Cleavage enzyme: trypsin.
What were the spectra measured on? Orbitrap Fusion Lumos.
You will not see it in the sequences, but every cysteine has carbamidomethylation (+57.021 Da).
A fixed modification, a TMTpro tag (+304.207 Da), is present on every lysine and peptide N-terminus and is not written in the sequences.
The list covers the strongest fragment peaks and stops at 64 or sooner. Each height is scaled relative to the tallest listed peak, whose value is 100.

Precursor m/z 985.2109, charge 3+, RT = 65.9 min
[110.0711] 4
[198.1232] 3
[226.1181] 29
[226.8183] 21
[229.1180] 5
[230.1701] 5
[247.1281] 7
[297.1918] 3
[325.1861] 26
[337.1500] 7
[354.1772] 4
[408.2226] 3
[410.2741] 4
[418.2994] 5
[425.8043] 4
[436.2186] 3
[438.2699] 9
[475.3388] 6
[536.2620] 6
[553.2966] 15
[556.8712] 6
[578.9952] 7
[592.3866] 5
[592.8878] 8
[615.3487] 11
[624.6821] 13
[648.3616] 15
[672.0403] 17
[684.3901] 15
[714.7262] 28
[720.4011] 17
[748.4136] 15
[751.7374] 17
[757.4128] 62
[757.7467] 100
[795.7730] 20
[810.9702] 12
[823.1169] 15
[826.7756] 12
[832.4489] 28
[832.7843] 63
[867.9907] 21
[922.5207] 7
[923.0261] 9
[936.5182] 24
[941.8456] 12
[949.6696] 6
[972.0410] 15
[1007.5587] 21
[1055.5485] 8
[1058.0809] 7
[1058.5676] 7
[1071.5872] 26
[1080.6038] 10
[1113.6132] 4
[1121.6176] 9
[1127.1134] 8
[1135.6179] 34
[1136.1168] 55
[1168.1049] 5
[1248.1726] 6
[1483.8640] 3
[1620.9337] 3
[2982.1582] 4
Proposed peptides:
- LKVYAGNEHNHAAQQPQVLDI | 99%
Modified residues: only the fixed ones
Precursor error: +1.4 ppm
Backbone bonds with an ion: 15 of 20
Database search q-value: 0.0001
Annotated peaks:
ion	m/z
y2+	247.1281
y6+	684.3901
b1+	418.2994
b2++	425.8043
b3+	949.6696
b3++	475.3388
b4++	556.8712
b5++	592.3866
b8+	1483.8640
b9+	1620.9337
b9++	810.9702
b10++	867.9907
b11++	936.5182
b12++	972.0410
b13++	1007.5587
b14++	1071.5872
b15++	1135.6179
b17++	1248.1726
y2-H2O+	229.1180
b15-NH3++	1127.1134
int(PQV)	325.1861
int(QQP)	354.1772
int(PQVL)	438.2699
int(PQVLD)	553.2966
imm. H	110.0711
b15++ isotope	1136.1168